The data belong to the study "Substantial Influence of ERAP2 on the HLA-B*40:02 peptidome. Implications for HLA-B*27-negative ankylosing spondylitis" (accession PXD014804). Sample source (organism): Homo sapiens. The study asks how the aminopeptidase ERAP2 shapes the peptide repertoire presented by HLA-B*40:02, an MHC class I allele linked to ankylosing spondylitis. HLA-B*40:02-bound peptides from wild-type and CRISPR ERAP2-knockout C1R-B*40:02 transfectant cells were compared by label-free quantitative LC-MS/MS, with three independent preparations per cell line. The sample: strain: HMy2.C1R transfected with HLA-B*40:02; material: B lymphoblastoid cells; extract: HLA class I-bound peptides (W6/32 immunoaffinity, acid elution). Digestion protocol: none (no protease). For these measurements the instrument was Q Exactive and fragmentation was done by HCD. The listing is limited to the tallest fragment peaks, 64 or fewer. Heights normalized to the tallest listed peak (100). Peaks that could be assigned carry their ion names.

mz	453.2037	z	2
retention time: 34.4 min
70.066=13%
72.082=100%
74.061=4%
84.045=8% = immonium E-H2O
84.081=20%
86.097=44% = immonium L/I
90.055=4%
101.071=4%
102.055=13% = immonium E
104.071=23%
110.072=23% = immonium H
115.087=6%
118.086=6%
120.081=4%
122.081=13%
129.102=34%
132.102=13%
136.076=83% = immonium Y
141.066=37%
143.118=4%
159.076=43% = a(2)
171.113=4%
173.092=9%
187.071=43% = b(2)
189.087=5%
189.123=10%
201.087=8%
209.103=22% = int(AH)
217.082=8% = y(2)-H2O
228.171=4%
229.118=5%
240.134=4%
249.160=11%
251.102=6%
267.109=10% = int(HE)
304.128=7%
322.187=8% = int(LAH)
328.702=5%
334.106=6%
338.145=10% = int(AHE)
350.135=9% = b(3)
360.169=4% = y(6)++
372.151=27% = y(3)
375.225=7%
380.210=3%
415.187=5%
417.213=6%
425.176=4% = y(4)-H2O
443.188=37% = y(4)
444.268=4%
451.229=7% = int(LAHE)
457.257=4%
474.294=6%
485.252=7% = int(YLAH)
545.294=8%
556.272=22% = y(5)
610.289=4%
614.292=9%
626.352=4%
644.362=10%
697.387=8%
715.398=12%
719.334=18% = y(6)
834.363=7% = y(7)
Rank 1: ADYLAHES
P(correct): 98%
PTMs: none | Chemical formula: C39H56N10O15 | Precursor mass error: +0.2 ppm | Matched intensity: 50% | Backbone bonds with an ion: 5 of 7 | Protein match: Coatomer subunit epsilon (COPE, O14579) | Neutral mass: 904.393 Da | Stretches of unproven order: H6-S8